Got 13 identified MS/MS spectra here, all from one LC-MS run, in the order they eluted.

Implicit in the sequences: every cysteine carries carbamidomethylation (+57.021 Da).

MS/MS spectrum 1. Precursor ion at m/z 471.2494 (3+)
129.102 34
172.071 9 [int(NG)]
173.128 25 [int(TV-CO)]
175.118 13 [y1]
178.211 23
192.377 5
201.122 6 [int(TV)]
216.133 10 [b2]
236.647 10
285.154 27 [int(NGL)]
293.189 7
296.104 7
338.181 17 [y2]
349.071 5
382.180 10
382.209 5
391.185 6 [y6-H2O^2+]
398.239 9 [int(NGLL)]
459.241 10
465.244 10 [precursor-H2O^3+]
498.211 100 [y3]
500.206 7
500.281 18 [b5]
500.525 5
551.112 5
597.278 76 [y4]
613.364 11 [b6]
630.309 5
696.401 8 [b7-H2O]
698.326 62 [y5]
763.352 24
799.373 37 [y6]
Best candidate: SKNGLLTTVCYR
Reliability: 99%
Next best: none found

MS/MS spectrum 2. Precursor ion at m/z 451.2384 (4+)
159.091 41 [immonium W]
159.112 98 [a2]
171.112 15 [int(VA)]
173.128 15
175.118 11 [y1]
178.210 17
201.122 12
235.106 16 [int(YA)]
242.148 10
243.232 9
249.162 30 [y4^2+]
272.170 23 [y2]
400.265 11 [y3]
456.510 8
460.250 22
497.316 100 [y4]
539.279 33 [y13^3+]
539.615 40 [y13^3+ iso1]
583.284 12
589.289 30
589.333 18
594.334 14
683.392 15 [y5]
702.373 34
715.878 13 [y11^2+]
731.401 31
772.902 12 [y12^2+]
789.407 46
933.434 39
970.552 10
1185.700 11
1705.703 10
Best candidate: SVANEDRIYAWPKPR
Reliability: 99%
Next best: none found

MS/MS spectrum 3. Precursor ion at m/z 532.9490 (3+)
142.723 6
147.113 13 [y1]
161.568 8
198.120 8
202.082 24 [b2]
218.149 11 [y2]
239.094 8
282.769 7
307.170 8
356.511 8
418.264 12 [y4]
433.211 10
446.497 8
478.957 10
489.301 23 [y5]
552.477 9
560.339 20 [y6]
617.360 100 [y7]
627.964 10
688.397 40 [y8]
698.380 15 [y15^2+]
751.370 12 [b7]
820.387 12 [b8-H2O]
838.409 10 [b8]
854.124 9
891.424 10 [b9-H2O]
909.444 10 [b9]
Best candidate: SNLGHLESAAGAASLAK
Reliability: 99%
Next best: none found

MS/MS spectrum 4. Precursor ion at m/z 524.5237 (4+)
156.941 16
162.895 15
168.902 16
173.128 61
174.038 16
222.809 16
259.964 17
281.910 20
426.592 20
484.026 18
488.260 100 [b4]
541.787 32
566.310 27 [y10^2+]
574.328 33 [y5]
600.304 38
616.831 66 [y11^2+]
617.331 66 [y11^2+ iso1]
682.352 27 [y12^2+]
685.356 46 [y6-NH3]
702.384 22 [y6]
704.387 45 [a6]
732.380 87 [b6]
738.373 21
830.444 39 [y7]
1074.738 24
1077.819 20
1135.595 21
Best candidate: RPYAPFMTSTLQQEAARK
Reliability: 90%
Next best: none found

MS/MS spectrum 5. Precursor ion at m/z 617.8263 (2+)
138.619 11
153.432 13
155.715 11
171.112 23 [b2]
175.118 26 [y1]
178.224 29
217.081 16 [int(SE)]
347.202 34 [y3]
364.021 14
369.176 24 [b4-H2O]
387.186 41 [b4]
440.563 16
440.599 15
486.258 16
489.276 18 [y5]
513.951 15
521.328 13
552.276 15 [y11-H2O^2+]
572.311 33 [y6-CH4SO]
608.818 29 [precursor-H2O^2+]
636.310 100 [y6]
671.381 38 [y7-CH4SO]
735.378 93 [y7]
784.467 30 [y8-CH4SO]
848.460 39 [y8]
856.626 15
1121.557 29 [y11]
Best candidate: IGSELVM[+15.9949]AATAR
Reliability: 99%
Next best: none found

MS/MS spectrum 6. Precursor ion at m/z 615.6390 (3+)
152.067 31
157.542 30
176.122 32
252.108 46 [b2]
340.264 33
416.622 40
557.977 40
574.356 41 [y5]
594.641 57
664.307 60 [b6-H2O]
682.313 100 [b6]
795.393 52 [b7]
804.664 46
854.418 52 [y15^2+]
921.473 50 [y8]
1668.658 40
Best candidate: HNELSTLEAEM[+15.9949]AVEKK
Reliability: 90%
Next best: none found

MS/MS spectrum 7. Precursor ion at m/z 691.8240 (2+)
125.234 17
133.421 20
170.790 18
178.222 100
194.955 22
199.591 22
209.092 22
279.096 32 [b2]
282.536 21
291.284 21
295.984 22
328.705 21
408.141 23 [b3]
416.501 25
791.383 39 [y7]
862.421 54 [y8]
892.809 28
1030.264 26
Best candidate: YDELASDVDLSR
Reliability: 90%
Next best: none found

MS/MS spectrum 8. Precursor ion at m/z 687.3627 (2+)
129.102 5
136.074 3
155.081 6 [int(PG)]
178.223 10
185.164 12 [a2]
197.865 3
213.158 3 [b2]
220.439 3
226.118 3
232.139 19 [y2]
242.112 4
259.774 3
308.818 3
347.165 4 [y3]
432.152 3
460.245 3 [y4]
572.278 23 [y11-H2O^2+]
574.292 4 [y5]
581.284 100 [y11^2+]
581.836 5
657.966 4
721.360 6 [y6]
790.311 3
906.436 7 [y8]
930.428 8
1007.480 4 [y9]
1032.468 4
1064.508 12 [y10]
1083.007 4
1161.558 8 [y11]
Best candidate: LVPGTGQFNLDGR
Reliability: 99%
Next best: none found

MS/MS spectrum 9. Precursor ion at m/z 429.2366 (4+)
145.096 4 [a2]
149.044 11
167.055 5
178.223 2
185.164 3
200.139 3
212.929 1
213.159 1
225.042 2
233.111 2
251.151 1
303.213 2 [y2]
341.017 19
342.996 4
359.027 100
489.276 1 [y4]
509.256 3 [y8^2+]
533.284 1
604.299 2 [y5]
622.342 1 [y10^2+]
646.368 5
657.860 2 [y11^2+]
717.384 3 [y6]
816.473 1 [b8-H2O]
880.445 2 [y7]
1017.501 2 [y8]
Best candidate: TANIALLHYLDGEKR
Reliability: 90%
Next best: none found

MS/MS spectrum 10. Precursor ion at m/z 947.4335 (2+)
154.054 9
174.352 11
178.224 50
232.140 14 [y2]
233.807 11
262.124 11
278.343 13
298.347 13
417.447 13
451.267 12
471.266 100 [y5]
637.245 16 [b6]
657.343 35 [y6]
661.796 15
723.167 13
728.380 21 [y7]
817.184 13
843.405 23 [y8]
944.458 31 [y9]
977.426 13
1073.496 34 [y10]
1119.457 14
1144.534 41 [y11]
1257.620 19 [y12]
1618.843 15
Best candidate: DAGYTELAETDAWPAAGR
Reliability: 99%
Next best: none found

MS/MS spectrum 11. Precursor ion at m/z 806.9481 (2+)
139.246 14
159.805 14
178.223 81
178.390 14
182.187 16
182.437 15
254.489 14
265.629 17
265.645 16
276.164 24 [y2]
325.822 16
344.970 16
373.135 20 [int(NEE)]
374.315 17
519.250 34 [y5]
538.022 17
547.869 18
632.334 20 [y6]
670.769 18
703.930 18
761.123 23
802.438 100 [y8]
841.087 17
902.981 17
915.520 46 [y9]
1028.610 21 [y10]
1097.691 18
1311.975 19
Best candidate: IVNEELIGILGGETR
Reliability: 90%
Next best: none found

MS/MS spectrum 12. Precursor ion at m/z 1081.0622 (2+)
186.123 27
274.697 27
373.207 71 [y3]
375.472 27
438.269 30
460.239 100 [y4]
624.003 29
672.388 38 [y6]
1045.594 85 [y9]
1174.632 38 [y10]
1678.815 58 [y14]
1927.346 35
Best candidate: LGVNVDQNFEPLYIVSPEK
Reliability: 90%
Next best: none found

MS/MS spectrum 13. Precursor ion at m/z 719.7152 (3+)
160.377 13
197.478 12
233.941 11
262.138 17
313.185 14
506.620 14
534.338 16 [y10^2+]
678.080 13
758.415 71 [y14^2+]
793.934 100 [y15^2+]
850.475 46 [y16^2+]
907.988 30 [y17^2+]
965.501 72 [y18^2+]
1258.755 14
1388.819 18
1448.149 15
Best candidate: AGVDDLAAFDDVVLATGVRPR
Reliability: 90%
Next best: none found

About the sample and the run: The sample was prepared from Mycolicibacterium smegmatis. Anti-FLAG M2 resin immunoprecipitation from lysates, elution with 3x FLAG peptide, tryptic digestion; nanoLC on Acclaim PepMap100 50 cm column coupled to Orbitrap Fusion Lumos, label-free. Experimental condition: material: cells; genotype: ApeB-FLAG; treatment: anhydrotetracycline induction; dose: 10 ng/mL anhydrotetracycline; time: exponential phase (6 h); medium: Middlebrook 7H9 with 0.2% glycerol and 0.05% Tween 80; extract: anti-FLAG immunoprecipitation eluate. The digesting enzyme was trypsin. Run on Orbitrap Fusion Lumos, fragmented with HCD.